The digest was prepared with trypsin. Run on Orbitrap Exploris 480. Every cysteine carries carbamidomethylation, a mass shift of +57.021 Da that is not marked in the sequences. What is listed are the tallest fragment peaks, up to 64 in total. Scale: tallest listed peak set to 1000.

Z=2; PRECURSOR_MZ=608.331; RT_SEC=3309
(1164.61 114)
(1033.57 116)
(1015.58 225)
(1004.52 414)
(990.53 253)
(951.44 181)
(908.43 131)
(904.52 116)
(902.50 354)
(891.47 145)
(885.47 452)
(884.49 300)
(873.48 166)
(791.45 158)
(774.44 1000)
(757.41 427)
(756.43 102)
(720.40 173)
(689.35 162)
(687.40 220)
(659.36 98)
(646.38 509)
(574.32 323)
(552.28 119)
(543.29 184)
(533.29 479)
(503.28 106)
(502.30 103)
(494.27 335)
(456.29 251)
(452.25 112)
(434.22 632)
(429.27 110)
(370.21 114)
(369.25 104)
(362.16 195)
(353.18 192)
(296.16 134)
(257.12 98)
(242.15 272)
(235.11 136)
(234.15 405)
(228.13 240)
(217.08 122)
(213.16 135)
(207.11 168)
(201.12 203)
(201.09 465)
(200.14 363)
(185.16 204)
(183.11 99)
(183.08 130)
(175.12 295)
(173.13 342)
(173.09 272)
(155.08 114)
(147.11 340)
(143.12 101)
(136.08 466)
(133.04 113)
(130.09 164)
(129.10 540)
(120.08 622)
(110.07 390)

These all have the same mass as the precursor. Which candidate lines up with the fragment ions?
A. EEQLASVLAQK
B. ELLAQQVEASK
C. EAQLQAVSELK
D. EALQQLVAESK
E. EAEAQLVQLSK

D - EALQQLVAESK. b and y ions matched to peaks: 1 for A, 4 for B, 5 for C, 9 for D and 4 for E.

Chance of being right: 99%
Peak assignments: 129.10 [y(1)-H2O], 130.09 [y(1)-NH3], 147.11 [y(1)], 173.09 [a(2)], 183.08 [b(2)-H2O], 185.16 [LV-CO internal], 201.09 [b(2)], 213.16 [LV internal], 217.08 [ES internal], 234.15 [y(2)], 242.15 [LQ internal], 257.12 [QQ internal], 296.16 [b(3)-H2O], 370.21 [LQQ internal], 434.22 [y(4)], 533.29 [y(5)], 552.28 [b(5)-H2O], 646.38 [y(6)], 756.43 [y(7)-H2O], 757.41 [y(7)-NH3], 774.44 [y(7)], 884.49 [y(8)-H2O], 885.47 [y(8)-NH3], 902.50 [y(8)], 1015.58 [y(9)]